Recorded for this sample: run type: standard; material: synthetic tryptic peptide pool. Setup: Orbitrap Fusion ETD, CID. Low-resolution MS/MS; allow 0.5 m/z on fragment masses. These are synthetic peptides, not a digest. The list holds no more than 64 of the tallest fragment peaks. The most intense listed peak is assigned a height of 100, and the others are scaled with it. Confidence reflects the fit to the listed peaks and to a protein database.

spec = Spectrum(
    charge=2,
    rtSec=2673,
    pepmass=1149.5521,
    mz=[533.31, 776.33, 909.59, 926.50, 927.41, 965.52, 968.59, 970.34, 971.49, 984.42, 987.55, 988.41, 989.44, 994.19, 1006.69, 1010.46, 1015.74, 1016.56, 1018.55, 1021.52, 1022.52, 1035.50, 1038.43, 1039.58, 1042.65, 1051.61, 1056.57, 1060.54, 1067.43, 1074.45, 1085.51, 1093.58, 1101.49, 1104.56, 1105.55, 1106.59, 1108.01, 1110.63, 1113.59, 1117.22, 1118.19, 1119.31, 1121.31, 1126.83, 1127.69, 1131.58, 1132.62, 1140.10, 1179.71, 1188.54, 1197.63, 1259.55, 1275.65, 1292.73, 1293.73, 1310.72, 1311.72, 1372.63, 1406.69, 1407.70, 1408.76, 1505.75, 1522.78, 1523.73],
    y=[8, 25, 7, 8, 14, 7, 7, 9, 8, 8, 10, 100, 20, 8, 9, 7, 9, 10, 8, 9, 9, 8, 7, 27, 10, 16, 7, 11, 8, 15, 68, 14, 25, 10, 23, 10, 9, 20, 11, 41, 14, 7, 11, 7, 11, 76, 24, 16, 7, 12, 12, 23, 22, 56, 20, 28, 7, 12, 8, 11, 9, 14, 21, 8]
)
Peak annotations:
* 776.33 = y7
* 988.41 = y9 +PD
* 1101.49 = y10 +L
* 1188.54 = y11 +S
* 1259.55 = y12 +A
* 1372.63 = y13 +I
* 1085.51 = y20++
* 926.50 = b8
* 1039.58 = b9 +I
* 1110.63 = b10 +A
* 1197.63 = b11 +S
* 1310.72 = b12 +L
* 1407.70 = b13 +P
* 1522.78 = b14 +D
* 1060.54 = b20++
* 533.31 = y5-H2O
* 909.59 = b8-NH3
* 1021.52 = b9-H2O
* 1022.52 = b9-NH3
* 1093.58 = b10-NH3
* 1179.71 = b11-H2O
* 1292.73 = b12-H2O
* 1505.75 = b14-NH3
* 989.44 = y9 M+1
* 1311.72 = b12 M+1
* 1408.76 = b13 M+1
* 1523.73 = b14 M+1
Matches:
  QAEIAHLYIASLPDPQEATAC[Carbamidomethyl] (0.90)
Modifications: carbamidomethylation on C21; Calculated mass: 2297.0998 Da; Precursor error: -4.4 ppm; Intensity explained: 53%; Backbone bonds with an ion: 9 of 20; Cleavage: one end was not made by the enzyme; Order not shown by the fragments: A2-Y8, P15-A20